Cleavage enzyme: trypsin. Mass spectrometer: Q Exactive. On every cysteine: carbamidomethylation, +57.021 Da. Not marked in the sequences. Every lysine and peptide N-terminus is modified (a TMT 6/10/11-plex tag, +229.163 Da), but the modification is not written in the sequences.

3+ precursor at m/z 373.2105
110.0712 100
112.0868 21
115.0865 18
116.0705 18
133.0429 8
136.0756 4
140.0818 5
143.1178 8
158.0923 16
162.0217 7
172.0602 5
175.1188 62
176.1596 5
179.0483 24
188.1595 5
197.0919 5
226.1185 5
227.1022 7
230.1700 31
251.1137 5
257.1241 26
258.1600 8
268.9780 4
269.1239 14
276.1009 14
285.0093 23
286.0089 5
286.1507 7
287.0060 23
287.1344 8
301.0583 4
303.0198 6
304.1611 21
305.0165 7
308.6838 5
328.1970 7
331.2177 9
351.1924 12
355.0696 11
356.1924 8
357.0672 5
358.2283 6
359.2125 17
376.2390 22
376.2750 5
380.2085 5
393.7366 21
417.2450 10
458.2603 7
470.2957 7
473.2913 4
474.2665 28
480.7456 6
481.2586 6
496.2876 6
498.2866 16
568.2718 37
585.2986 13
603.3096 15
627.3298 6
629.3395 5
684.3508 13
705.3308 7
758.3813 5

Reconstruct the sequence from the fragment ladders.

With a charge of 3+, the precursor at m/z 373.2105 amounts to 1116.610 Da as a neutral molecule.

y ladder, read from the C-terminal end, beginning with water plus a proton (19.018):
y1 175.1188: +156.1010 = R
y2 304.1611: +129.0423 = E
y3 417.2450: +113.0839 = L/I
y4 474.2665: +57.0215 = G
y5 603.3096: +129.0431 = E
What remains between the final y ion and the whole peptide (MH+)? 514.31 = perhaps E + R, or V + W, after taking off the terminal +229.16 (order unknown)

Sequence with mass gaps: [514.31]EGLER. Read L as L or I.

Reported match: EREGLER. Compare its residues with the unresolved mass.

The gap of 514.31 is [TMT6plex]-ER, calculated 514.307.
The peptide's calculated mass is 1116.609 Da.

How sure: 0.99
Annotated peaks: 175.12 -> y1; 304.16 -> y2; 417.25 -> y3; 474.27 -> y4; 603.31 -> y5; 380.21 -> y6²⁺; 359.21 -> b1; 258.16 -> b2²⁺; 351.19 -> b4²⁺; 158.09 -> y1-NH3; 286.15 -> y2-H2O; 287.13 -> y2-NH3; 585.30 -> y5-H2O; 498.29 -> b2-NH3; 627.33 -> b3-NH3; 684.35 -> b4-NH3; 331.22 -> a1; 112.09 -> R-NH3 immonium; 230.17 -> cleaved tag